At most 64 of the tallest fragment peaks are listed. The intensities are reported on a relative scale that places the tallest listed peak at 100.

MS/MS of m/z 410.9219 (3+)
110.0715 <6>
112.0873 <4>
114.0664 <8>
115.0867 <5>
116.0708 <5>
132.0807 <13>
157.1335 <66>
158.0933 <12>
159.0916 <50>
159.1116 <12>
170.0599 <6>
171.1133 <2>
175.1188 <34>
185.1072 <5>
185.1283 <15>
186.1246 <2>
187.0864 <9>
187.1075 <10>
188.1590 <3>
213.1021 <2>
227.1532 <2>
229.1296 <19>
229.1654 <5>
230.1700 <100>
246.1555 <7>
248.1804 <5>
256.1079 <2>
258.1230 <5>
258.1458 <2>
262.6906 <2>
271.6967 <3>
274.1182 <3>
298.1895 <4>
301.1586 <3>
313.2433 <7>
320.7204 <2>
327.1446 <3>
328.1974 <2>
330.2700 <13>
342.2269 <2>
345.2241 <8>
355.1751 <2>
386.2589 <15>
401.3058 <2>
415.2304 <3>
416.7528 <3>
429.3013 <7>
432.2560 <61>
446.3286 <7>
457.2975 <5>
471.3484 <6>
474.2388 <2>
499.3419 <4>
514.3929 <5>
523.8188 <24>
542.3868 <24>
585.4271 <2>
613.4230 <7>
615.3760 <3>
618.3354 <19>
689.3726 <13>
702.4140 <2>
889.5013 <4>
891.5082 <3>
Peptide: ALK[+229.1629]AWSVAR
Confidence: 99%
Competing matches: none
Molecular formula: C54[13C]4H96N15[15N]O13
Monoisotopic mass: 1229.7447 Da
Mass error: -0.7 ppm
Intensity explained: 78%
Source protein: Albumin (ALB, P02769)
Position in protein: 233-241
Neutral mass: 1229.744 Da
Residues the ladder does not order: A1-L2
Ion assignments: imm R-NH3 at 112.0873; a2 at 157.1335; y1-NH3 at 158.0933; imm W at 159.0916; int SV-CO at 159.1116; int VA at 171.1133; y1 at 175.1188; b2 at 185.1283; int SV at 187.1075; y2-NH3 at 229.1296; cleaved tag at 230.1700; y2 at 246.1555; int WS-H2O at 256.1079; int AW at 258.1230; int SVA at 258.1458; b3-H2O^2 at 262.6906; b3^2 at 271.6967; int WS at 274.1182; y5-NH3^2 at 301.1586; y3-NH3 at 328.1974; y3 at 345.2241; int K[+229.1629]A-CO at 401.3058; y4-NH3 at 415.2304; int K[+229.1629]A at 429.3013; y4 at 432.2560; int LK[+229.1629] at 471.3484; a3 at 514.3929; y7^2 at 523.8188; b3 at 542.3868; a4 at 585.4271; b4 at 613.4230; y5 at 618.3354; y6 at 689.3726; int K[+229.1629]AWS at 702.4140

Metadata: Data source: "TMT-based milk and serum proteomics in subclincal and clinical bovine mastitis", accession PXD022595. Organism(s): Bos taurus. Sample conditions: material: serum. Protein cleavage by trypsin. Instrument used: Q Exactive.